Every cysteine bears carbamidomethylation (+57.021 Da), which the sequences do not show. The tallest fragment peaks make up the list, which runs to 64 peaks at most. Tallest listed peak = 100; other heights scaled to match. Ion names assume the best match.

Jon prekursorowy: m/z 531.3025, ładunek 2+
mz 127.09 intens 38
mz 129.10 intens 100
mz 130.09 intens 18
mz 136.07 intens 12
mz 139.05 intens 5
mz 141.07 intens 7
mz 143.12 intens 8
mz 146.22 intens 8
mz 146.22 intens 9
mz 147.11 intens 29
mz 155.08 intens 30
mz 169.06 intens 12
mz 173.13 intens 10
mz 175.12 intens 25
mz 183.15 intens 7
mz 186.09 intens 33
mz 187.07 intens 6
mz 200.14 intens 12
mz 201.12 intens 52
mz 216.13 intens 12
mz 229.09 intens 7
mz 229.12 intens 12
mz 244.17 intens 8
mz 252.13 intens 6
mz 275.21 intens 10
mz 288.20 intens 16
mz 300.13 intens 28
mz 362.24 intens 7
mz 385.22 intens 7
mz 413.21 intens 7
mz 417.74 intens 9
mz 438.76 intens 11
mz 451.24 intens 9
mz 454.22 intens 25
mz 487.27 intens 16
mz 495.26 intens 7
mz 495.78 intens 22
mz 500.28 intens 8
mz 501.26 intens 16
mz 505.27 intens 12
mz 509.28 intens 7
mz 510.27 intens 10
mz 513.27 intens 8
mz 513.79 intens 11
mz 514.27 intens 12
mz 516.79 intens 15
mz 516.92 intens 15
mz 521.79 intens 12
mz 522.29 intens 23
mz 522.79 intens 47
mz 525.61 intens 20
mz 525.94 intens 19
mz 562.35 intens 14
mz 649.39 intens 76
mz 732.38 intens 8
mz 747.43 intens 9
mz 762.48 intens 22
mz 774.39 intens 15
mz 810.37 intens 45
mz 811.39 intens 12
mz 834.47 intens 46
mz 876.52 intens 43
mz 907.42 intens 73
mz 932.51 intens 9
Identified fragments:
- y1 +K, 147.11
- y2 +K, 275.21
- y3 +S, 362.24
- y5 +SL, 562.35
- y6 +S, 649.39
- y7 +L, 762.48
- y8 +N, 876.52
- y8 2+, 438.76
- y9 2+ +N, 495.78
- b2 +AN, 186.09
- b3 +N, 300.13
- b4 +L, 413.21
- y1-H2O, 129.10
- y1-NH3, 130.09
- y9-NH3 2+, 487.27
- b2-NH3, 169.06
- parent-NH3 2+, 522.79
Peptide matches:
- ANNLSSLSKK: 99%
Chemical formula: C44H80N14O16
Precursor mass error: +2.6 ppm
Matched intensity: 40%
Bond coverage: 8 of 9
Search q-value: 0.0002
From protein: Vesicle-trafficking protein SEC22b (SEC22B, O75396)
Protein positions: 170-179
Species: Homo sapiens

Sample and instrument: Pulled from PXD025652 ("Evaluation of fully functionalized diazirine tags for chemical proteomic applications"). Sampled organism(s): Homo sapiens. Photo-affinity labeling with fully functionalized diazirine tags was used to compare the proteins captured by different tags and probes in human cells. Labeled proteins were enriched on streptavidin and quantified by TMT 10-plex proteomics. Digested with trypsin. Fragmentation: HCD; instrument: Orbitrap Fusion Lumos.